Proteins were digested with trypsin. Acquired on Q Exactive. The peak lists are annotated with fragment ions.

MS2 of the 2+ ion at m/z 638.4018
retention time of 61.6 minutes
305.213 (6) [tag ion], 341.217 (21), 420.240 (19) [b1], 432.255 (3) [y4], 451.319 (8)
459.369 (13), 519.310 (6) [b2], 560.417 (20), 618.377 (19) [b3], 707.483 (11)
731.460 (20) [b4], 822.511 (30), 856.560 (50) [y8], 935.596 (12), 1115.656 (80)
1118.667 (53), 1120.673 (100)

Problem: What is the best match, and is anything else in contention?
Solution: (+304.21)-DVVILGRSL (0.99)

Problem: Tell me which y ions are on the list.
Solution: y4 and y8.

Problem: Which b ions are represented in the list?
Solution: b1, b2, b3 and b4.

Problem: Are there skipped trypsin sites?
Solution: Missed sites: 1, after R7.

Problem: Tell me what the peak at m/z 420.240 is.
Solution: For m/z 420.240, the assignment is b1: the first residue (D), charge 1+.